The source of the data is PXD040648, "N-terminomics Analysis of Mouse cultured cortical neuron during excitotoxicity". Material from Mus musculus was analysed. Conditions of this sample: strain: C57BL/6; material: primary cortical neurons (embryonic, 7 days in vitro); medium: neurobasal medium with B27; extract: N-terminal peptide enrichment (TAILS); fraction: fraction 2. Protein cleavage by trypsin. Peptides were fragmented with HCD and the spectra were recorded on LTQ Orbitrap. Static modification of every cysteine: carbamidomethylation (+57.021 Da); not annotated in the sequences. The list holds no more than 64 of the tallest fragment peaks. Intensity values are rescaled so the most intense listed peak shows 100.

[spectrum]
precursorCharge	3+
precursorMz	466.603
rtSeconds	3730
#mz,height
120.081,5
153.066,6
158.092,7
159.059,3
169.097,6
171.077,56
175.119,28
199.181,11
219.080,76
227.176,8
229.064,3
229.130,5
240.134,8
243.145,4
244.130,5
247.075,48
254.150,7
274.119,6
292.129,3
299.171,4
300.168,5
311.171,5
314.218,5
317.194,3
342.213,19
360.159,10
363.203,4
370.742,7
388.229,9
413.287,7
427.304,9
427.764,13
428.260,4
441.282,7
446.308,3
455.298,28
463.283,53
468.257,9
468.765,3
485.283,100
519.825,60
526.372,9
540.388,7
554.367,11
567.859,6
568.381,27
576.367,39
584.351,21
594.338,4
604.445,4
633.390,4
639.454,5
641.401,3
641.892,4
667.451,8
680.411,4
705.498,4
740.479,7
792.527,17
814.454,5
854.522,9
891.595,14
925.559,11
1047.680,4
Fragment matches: 158.092 (y1-NH3), 169.097 (PA internal), 175.119 (y1), 199.181 (LL-CO internal), 219.080 (a2), 227.176 (LL internal), 229.064 (b2-H2O), 229.130 (y2-NH3), 240.134 (PAA internal), 243.145 (y5++), 247.075 (b2), 299.171 (LAN internal), 300.168 (y3-NH3), 311.171 (PAAA internal), 317.194 (y3), 342.213 (ANK[Dimethyl] internal), 360.159 (b3), 370.742 (y7++), 388.229 (y4), 427.764 (y8++), 428.260 (y12+++), 441.282 (ANK[Dimethyl]V internal), 455.298 (LANK[Dimethyl] internal), 463.283 (y9++), 468.257 (y5-NH3), 485.283 (y5), 519.825 (y10++), 567.859 (y11-NH3++), 576.367 (y11++), 584.351 (y6), 641.892 (y12++), 740.479 (y7), 814.454 (b7), 854.522 (y8), 925.559 (y9)
Rank 1: DMLLANK[Dimethyl]VPAAAR (confidence 90%)
Modifications: dimethylation on K7; Explained intensity: 72%; Cleavages seen: 11 of 12; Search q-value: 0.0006; Protein's organism: Mus musculus; Neutral mass: 1396.787 Da